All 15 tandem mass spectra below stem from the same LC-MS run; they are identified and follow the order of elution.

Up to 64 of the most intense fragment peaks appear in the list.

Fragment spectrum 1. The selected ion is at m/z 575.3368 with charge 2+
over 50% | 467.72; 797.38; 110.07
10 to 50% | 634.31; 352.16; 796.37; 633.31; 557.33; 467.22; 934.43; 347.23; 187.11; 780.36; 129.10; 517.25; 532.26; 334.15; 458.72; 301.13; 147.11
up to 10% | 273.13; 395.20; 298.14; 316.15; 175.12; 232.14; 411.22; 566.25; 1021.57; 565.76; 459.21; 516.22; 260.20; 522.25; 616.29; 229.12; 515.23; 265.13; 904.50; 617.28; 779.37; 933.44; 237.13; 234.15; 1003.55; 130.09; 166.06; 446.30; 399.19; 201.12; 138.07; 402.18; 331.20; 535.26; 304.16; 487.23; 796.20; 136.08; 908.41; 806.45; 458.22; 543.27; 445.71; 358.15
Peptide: KSKEFANVVK [good, 90%]
Identified fragments:
129.10,y1-H2O
130.09,y1-NH3
147.11,y1
806.45,y7
904.50,b8
1003.55,b9
1021.57,y9
Apparently also in the isolation window: DVHYTHYGR (2+), giving y1 175.12, y2 232.14, b3 352.16, y3 395.20, y4 532.26, y5 633.31, y6 796.37, y7 933.44

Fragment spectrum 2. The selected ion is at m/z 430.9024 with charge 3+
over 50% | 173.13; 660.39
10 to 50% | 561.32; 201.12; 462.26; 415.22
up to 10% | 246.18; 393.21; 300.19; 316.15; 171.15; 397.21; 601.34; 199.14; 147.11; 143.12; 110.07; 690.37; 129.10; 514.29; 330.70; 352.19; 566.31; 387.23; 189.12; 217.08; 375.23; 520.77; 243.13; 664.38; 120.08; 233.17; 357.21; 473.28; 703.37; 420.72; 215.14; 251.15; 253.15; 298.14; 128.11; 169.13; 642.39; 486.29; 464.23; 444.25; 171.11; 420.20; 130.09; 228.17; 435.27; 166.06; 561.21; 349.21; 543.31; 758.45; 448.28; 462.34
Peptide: IHLSHHMFIR [good, 90%]
Identified fragments:
110.07,imm H
120.08,imm F
251.15,b2
352.19,y5^2
393.21,y9^3
420.72,y6^2
435.27,y3
464.23,y7^2
520.77,y8^2
566.31,y4
703.37,y5
Apparently also in the isolation window: SIVVSEVK (2+), giving y1 147.11, b2 201.12, y2 246.18, b3 300.19, y3 375.23, y4 462.26, b5 486.29, y5 561.32, y6 660.39

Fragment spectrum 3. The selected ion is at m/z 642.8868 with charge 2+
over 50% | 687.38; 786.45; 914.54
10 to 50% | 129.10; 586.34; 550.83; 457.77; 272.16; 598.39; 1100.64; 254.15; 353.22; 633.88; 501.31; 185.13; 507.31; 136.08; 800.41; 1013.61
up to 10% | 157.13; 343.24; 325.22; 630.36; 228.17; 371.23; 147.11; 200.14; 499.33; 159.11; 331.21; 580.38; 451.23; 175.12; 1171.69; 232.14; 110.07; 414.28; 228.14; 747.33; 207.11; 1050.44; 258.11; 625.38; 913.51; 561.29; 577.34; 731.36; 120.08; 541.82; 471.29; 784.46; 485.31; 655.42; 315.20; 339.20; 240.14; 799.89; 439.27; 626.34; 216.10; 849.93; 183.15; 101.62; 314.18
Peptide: IASVKVGEGIVGR [firm, 99%]
Identified fragments:
157.13,a2
175.12,y1
185.13,b2
228.17,int(VK)
232.14,y2
254.15,b3-H2O
272.16,b3
315.20,int(SVK)
331.21,y3
343.24,a4
353.22,b4-H2O
371.23,b4
457.77,y9^2
499.33,b5
501.31,y5
507.31,y10^2
541.82,y11-H2O^2
550.83,y11^2
577.34,y12-H2O^2
580.38,b6-H2O
586.34,y12^2
598.39,b6
630.36,y6
633.88,p-H2O^2
655.42,b7
687.38,y7
784.46,b8
786.45,y8
914.54,y9
1013.61,y10
1100.64,y11

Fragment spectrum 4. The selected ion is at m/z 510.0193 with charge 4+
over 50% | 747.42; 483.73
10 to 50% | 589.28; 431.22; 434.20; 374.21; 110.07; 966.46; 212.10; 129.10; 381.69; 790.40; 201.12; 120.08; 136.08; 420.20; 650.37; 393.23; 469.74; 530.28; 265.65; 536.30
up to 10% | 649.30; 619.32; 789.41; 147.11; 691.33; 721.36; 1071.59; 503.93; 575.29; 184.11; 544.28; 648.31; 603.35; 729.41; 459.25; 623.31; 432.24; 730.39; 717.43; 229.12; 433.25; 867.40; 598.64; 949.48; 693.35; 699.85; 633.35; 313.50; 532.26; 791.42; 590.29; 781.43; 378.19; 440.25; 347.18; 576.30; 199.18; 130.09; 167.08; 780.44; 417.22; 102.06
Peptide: HGVVHYC[+71.0371]VPNIPSRYPK [good, 90%]
Identified fragments:
110.07,imm H
129.10,y1-H2O
130.09,y1-NH3
136.08,imm Y
147.11,y1
184.11,int(PN-CO)
212.10,int(PN)
265.65,b5^2
347.18,b6^2
374.21,y6^2
393.23,b4
417.22,int(RYP)
434.20,b7^2
483.73,b8^2
530.28,b5
532.26,b9^2
536.30,y9^2
544.28,b14^3
589.28,b10^2
598.64,b15^3
650.37,y5
693.35,b6
729.41,y6-H2O
730.39,y6-NH3
747.42,y6
867.40,b7
966.46,b8
1071.59,y9

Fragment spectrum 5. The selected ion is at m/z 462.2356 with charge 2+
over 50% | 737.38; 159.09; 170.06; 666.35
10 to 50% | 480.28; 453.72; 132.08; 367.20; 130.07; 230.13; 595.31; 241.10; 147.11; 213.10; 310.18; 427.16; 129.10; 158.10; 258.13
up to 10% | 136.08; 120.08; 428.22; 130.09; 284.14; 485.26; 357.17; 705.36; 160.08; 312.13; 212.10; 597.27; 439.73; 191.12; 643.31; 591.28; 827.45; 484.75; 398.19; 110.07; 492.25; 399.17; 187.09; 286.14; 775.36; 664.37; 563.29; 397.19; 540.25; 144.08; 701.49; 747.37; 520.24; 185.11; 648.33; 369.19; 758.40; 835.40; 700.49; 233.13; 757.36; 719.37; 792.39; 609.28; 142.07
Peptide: WAADLGYK [firm, 99%]
Identified fragments:
129.10,y1-H2O
130.09,y1-NH3
136.08,imm Y
147.11,y1
159.09,imm W
230.13,a2
258.13,b2
286.14,int(DLG)
310.18,y2
357.17,int(ADLG)
367.20,y3
369.19,y7^2
453.72,p-NH3^2
480.28,y4
595.31,y5
648.33,y6-H2O
666.35,y6
719.37,y7-H2O
737.38,y7

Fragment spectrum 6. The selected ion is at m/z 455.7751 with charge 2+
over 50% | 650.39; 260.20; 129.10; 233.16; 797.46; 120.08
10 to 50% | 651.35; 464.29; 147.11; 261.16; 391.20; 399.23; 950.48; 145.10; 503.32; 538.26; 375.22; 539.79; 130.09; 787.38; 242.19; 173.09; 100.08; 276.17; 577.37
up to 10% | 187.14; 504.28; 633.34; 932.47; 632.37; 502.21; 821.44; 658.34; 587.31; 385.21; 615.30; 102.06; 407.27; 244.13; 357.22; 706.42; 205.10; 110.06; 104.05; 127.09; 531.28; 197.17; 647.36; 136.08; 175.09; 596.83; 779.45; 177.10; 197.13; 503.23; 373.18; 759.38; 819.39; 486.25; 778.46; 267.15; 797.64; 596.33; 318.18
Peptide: LFFKDLK [firm, 99%]
Identified fragments:
120.08,imm F
129.10,y1-H2O
130.09,y1-NH3
147.11,y1
233.16,a2
242.19,y2-H2O
244.13,int(KD)
260.20,y2
261.16,b2
276.17,int(FK)
357.22,y3-H2O
375.22,y3
391.20,int(FKD)
399.23,y6^2
503.32,y4
504.28,int(FKDL)
538.26,int(FFKD)
632.37,y5-H2O
633.34,b5-H2O
650.39,y5
651.35,b5
779.45,y6-H2O
797.46,y6

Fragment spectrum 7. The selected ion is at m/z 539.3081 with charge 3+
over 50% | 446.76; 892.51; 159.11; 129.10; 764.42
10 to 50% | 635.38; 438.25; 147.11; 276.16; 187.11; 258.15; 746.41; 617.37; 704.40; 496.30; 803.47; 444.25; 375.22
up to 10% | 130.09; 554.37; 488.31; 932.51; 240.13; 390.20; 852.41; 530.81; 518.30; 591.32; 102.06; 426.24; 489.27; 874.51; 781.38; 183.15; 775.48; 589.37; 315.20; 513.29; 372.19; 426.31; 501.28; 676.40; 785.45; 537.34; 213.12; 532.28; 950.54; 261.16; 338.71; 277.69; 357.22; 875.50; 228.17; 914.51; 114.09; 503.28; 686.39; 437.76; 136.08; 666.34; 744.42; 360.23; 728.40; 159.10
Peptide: KAILQPLADYVQEK [good, 85%]; or KAILQPLADYQVEK [speculative, 5%]
Identified fragments, assuming the first:
102.06,imm E
129.10,y1-H2O
130.09,y1-NH3
136.08,imm Y
147.11,y1
258.15,y2-H2O
276.16,y2
277.69,b5^2
426.31,b4
503.28,y4
537.34,b5-NH3
554.37,b5
666.34,y5
781.38,y6
852.41,y7

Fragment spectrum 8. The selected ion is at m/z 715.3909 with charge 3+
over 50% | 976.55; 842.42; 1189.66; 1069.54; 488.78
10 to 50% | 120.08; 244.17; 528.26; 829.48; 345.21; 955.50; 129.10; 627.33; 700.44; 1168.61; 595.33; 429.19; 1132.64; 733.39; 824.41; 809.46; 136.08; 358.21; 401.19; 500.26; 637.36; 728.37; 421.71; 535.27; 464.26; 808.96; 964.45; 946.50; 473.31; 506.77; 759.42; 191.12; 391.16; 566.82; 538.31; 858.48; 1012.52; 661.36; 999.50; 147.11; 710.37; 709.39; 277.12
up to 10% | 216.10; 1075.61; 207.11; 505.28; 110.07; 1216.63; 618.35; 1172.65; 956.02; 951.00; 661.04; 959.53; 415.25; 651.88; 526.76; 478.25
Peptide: YAGHVVTNIGGVFENLKTPK [firm, 99%]
Identified fragments:
110.07,imm H
120.08,imm F
129.10,y1-H2O
136.08,imm Y
147.11,y1
207.11,a2
216.10,int(TN)
244.17,y2
277.12,int(FE)
345.21,y3
391.16,int(FEN)
401.19,a4
415.25,y7^2
421.71,b8^2
429.19,b4
473.31,y4
478.25,b9^2
488.78,y8^2
500.26,a5
506.77,b10^2
526.76,b11-NH3^2
528.26,b5
535.27,b11^2
538.31,y9^2
566.82,y10^2
595.33,y11^2
618.35,y17^3
627.33,b6
637.36,y18^3
651.88,y12^2
661.04,y19^3
700.44,y6
709.39,p-H2O^3
710.37,b7-H2O
728.37,b7
759.42,y14^2
808.96,y15^2
809.46,y15^2 13C
824.41,b8-H2O
829.48,y7
842.42,b8
951.00,b18^2
955.50,b9
959.53,y8-NH3
976.55,y8
1012.52,b10
1069.54,b11
1075.61,y9
1132.64,y10
1168.61,b12
1189.66,y11

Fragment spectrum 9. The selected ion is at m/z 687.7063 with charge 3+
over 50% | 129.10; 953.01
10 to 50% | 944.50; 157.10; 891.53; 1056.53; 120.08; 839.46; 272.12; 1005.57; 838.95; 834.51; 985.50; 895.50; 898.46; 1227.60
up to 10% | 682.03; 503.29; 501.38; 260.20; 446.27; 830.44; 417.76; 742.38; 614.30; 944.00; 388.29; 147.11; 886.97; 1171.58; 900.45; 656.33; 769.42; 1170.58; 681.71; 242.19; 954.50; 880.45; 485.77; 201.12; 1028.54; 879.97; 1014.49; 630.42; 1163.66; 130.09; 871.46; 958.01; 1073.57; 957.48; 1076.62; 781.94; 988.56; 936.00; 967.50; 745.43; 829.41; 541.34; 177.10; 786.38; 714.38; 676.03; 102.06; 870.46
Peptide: GVDIDRIESANGFGELKLK [firm, 99%]
Identified fragments:
102.06,imm E
120.08,imm F
129.10,a2
130.09,y1-NH3
147.11,y1
157.10,b2
242.19,y2-H2O
260.20,y2
272.12,b3
388.29,y3
417.76,y7^2
446.27,y8^2
501.38,y4
503.29,y9^2
614.30,b12^2
630.42,y5
656.33,b6
681.71,p-H2O^3
682.03,p-NH3^3
769.42,b7
830.44,y15-NH3^2
834.51,y7
838.95,y15^2
839.46,y15^2 13C
880.45,b8-H2O
891.53,y8
895.50,y16^2
898.46,b8
944.00,y17-H2O^2
944.50,y17-NH3^2
953.01,y17^2
958.01,b18^2
985.50,b9
1005.57,y9
1028.54,a10
1056.53,b10
1170.58,b11
1171.58,b11 13C
1227.60,b12

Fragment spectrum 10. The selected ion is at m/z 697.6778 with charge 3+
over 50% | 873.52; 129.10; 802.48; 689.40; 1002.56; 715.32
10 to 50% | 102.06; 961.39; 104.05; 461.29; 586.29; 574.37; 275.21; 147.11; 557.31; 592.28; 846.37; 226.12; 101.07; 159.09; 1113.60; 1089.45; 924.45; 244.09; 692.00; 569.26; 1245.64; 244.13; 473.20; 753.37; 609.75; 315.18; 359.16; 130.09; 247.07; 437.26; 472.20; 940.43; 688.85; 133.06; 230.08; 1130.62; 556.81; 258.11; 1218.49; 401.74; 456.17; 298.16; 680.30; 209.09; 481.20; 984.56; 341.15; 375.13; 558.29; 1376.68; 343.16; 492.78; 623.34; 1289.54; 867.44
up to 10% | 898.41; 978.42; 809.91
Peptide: DKDNLEMDQEALDLWKK [firm, 99%]
Identified fragments:
101.07,imm Q
102.06,imm E
104.05,imm M
129.10,y1-H2O
130.09,y1-NH3
147.11,y1
159.09,imm W
226.12,b2-H2O
230.08,int(DN)
244.09,int(DQ)
244.13,b2
247.07,int(MD)
258.11,int(QE)
275.21,y2
315.18,int(WK)
341.15,b3-H2O
343.16,int(DNL)
359.16,b3
375.13,int(MDQ)
401.74,y6^2
437.26,y7^2
456.17,b4-NH3
461.29,y3
472.20,b8-H2O^2
473.20,b4
481.20,b8^2
492.78,y8-H2O^2
556.81,y9-H2O^2
557.31,y9-NH3^2
558.29,a5
569.26,b5-NH3
574.37,y4
586.29,b5
609.75,b10^2
623.34,y10^2
688.85,y11^2
689.40,y5
692.00,p-NH3^3
715.32,b6
753.37,y12^2
802.48,y6
809.91,y13^2
846.37,b7
873.52,y7
924.45,y15^2
961.39,b8
984.56,y8-H2O
1002.56,y8
1089.45,b9
1113.60,y9-NH3
1130.62,y9
1218.49,b10
1245.64,y10
1289.54,b11
1376.68,y11

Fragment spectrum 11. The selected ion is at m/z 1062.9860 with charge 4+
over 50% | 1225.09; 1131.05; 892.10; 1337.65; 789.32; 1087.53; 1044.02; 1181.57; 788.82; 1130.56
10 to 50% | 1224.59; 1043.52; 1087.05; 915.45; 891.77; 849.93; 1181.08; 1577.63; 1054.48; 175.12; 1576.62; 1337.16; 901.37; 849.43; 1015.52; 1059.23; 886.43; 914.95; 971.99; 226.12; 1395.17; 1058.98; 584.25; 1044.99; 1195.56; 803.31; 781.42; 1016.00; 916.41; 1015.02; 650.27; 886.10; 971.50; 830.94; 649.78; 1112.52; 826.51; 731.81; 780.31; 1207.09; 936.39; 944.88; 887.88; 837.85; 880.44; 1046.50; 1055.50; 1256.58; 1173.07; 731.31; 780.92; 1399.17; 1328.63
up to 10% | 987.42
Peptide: YSDNWHLNHMYDPQSTSSGSIMPAYQWLIRNEHDR [good, 90%]
Identified fragments:
175.12,y1
584.25,b9^2
649.78,b10^2
731.31,b11^2
731.81,b11^2 13C
780.31,b12-NH3^2
788.82,b12^2
789.32,b12^2 13C
803.31,b6
849.43,y13^2
849.93,y13^2 13C
891.77,y23^3
892.10,y23^3 13C
901.37,b14^2
914.95,y14^2
915.45,y14^2 13C
916.41,b7
936.39,b15-NH3^2
944.88,b15^2
971.50,y15^2
971.99,y15^2 13C
1015.02,y16^2
1015.52,y16^2 13C
1043.52,y17^2
1044.02,y17^2 13C
1087.05,y18^2
1130.56,y19^2
1131.05,y19^2 13C
1181.08,y20^2
1181.57,y20^2 13C
1224.59,y21^2
1225.09,y21^2 13C
1328.63,y23-NH3^2
1337.16,y23^2
1337.65,y23^2 13C
1576.62,b12
1577.63,b12 13C

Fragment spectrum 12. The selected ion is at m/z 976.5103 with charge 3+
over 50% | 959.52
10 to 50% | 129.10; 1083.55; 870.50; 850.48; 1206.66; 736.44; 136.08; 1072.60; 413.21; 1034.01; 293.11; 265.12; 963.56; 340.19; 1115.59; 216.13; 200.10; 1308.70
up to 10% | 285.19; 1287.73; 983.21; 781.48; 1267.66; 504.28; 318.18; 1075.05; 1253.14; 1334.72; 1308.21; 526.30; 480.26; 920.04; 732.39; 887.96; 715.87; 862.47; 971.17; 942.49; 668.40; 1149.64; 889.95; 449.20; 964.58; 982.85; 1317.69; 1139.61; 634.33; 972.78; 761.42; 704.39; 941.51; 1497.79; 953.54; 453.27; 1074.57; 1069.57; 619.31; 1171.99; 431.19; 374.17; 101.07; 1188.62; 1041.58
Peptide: AGAIGDIQKVDAQYYQGWINPIIHEK [firm, 99%]
Identified fragments:
101.07,a2
129.10,y1-H2O
136.08,imm Y
200.10,b3
413.21,y3
526.30,y4
634.33,b13^2
715.87,b14^2
736.44,y6
850.48,y7
889.95,b17^2
953.54,b10
963.56,y8
1139.61,b12
1149.64,y9
1206.66,y10
1267.66,b13
1317.69,y11-NH3
1334.72,y11
1497.79,y12
Apparently also in the isolation window: EYVGLGIKPAKADGNYFQDVPLEISKLPTGSLSVNGK (4+), giving b2 293.11, y3 318.18, b4 449.20, y5 504.28, b6 619.31, y7 704.39, b7 732.39, y9 862.47, y10 959.52, y11 1072.60, y13 1287.73

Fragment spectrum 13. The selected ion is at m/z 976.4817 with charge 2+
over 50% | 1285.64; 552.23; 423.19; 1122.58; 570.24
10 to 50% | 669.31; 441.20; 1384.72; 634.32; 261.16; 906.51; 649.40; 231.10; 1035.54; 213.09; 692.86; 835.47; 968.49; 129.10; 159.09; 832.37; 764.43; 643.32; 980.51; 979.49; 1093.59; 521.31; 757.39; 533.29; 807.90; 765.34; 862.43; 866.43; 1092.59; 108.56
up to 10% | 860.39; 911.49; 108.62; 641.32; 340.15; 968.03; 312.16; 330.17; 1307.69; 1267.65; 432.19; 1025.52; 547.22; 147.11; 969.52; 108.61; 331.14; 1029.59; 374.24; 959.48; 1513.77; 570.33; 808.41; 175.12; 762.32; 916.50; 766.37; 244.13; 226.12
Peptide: SGWTDVDVIITMPSVM(ox)GK [good, 85%]
Identified fragments:
129.10,y1-H2O
147.11,y1
159.09,imm W
331.14,b3
432.19,b4
547.22,b5
570.33,y6-CH4SO
634.32,y6
860.39,b8
866.43,y8
979.49,y9
1092.59,y10

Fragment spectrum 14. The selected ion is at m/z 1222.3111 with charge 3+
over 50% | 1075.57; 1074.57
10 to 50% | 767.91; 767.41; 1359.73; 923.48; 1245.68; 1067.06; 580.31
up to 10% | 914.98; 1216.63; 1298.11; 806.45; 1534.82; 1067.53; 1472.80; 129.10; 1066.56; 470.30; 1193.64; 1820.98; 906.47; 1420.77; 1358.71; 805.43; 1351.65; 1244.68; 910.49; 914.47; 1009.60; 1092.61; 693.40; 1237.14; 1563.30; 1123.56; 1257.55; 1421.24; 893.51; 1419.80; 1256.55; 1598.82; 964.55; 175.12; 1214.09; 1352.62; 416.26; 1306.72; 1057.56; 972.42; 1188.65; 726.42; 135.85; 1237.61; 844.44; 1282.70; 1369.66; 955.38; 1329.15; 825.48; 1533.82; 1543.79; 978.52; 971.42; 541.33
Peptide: KLLDAGGAVAIASDHNPGSAPMGDLLTQASILGTFQK [firm, 99%]
Identified fragments:
129.10,y1-H2O
470.30,b4
541.33,b5
580.31,y5
693.40,y6
726.42,b8
767.41,b16^2
767.91,b16^2 13C
825.48,b9
844.44,b18^2
893.51,y8
910.49,y17^2
914.47,b20-H2O^2
914.98,b20-H2O^2 13C
923.48,b20^2
964.55,y9
1009.60,b11
1057.56,y21-H2O^2
1066.56,y21^2
1067.06,y21^2 13C
1075.57,y10-NH3
1092.61,y10
1123.56,b24^2
1193.64,y11
1216.63,p-NH3^3
1282.70,b14
1306.72,y12
1419.80,y13
1421.24,b30-H2O^2
1533.82,b16
1563.30,b33-NH3^2
Apparently also in the isolation window: TFMNSFNELNGIPATGNAFLQR (2+), giving y1 175.12, y3 416.26, y7 805.43, y10 1074.57, y12 1244.68, y13 1358.71

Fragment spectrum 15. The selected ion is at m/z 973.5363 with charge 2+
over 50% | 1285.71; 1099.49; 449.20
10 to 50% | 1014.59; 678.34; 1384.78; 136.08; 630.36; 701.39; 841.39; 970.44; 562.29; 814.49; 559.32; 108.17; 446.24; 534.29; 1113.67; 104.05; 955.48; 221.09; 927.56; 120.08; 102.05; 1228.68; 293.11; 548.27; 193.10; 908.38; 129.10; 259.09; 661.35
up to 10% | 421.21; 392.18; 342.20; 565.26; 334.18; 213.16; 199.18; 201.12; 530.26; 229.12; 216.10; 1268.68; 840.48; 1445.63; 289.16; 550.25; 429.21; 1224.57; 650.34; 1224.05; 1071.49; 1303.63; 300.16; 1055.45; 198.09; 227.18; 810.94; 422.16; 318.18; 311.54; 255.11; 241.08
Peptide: GYIDLVGDVSLLAALQNGK [firm, 99%]
Identified fragments:
129.10,y1-H2O
136.08,imm Y
193.10,a2
199.18,int(LL-CO)
201.12,int(SL)
213.16,int(LV)
221.09,b2
227.18,int(LL)
229.12,int(ID)
318.18,y3
334.18,b3
342.20,int(IDL)
392.18,int(YID)
421.21,a4
429.21,y4-NH3
446.24,y4
449.20,b4
534.29,a5
559.32,y5
562.29,b5
630.36,y6
661.35,b6
701.39,y7
814.49,y8
927.56,y9
1014.59,y10
1113.67,y11
1228.68,y12
1268.68,y13-NH3
1285.71,y13
1384.78,y14

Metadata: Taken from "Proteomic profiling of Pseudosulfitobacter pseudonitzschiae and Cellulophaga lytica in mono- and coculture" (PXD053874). Species in the dataset: Cellulophaga lytica and Pseudosulfitobacter pseudonitzschiae. Cells harvested from RMAR agar plates, lysed in SDS/DTT buffer by sonication, digested using protein aggregation capture on microparticles; nano-LC (nLC1000) Orbitrap Exploris 480 data-dependent MS/MS, label-free quantification with MaxQuant. Sample details: material: cells from agar colonies; medium: RMAR agar (1.2% agar). For digestion, trypsin was used. Setup: Orbitrap Exploris 480, HCD.